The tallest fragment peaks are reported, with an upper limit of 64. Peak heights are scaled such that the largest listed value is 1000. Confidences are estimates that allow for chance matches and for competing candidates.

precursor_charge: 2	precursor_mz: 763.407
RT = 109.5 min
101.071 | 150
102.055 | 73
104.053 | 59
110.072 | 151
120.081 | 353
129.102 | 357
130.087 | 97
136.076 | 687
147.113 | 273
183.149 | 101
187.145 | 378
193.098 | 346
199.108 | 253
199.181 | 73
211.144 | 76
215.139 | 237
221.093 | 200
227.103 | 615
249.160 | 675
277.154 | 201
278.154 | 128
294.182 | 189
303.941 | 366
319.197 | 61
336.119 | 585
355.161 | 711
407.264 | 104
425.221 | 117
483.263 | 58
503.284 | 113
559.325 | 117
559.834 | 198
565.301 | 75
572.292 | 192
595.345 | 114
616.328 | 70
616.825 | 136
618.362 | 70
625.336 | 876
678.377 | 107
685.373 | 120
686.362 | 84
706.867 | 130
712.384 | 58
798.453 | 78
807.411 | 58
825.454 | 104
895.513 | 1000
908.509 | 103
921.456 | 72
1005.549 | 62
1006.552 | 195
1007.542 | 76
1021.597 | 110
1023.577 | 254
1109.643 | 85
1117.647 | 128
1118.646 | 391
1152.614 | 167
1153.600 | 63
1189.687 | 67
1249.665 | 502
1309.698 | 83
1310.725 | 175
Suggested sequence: IYPEQPIIFFMK
Probability correct: 99%
Competing matches: n/a
Modified residues: none | Share of listed intensity explained: 64% | Bond coverage: 11 of 11 | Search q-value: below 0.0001 | From protein: Alpha-1,4-N-acetylglucosaminyltransferase (A4gnt, Q14BT6) | Protein positions: 78-89 | Species: Mus musculus | Measured neutral mass: 1524.799 Da
Ions assigned: 147.113 -> y1; 278.154 -> y2; 425.221 -> y3; 572.292 -> y4; 685.373 -> y5; 798.453 -> y6; 895.513 -> y7; 1023.577 -> y8; 1152.614 -> y9; 1249.665 -> y10; 625.336 -> y10++; 706.867 -> y11++; 277.154 -> b2; 129.102 -> y1-H2O; 130.087 -> y1-NH3; 1006.552 -> y8-NH3; 616.328 -> y10-H2O++; 616.825 -> y10-NH3++; 249.160 -> a2; 183.149 -> internal PI-CO; 199.108 -> internal PE-CO; 211.144 -> internal PI; 227.103 -> internal PE; 355.161 -> internal PEQ; 565.301 -> internal PEQPI; 618.362 -> internal PIIFF; 678.377 -> internal PEQPII; 101.071 -> imm Q; 102.055 -> imm E; 104.053 -> imm M; 120.081 -> imm F; 136.076 -> imm Y

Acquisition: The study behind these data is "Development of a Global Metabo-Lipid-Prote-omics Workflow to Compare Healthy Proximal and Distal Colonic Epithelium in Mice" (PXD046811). Species: Mus musculus. Sample details: genotype: wild type; health: healthy. The digesting enzyme was trypsin. Acquisition: HCD on Q Exactive HF-X.